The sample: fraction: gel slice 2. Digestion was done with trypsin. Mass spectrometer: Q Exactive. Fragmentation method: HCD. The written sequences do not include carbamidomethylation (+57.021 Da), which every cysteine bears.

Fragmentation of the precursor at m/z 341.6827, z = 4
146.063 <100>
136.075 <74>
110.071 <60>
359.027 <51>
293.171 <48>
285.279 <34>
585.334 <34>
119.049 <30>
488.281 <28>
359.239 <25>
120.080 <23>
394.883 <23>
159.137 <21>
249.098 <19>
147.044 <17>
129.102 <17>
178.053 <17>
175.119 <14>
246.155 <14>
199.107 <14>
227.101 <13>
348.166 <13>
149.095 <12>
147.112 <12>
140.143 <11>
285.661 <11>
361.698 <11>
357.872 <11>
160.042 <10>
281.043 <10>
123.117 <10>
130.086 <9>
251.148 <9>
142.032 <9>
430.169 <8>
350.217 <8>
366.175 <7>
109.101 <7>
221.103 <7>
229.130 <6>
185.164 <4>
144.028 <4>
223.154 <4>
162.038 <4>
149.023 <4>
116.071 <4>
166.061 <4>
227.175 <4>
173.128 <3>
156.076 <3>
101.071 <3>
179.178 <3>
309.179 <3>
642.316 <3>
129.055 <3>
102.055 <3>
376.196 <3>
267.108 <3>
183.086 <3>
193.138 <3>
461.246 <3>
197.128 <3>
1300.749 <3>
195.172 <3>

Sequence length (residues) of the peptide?
Its length is 11 residues.

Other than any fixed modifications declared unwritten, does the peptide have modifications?
None.

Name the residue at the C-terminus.
Arginine, symbol R.

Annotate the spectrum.
175.12,y1
246.16,y2
359.24,y3
488.28,y4
585.33,y5
293.17,y5++
361.70,y6++
357.87,y9+++
430.17,b3
642.32,b5
229.13,y2-NH3
348.17,EHV-H2O internal
350.22,HVL internal
366.18,EHV internal
102.06,imm E
110.07,imm H
136.08,imm Y

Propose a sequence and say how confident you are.
* YEHVLHPEIAR [99%]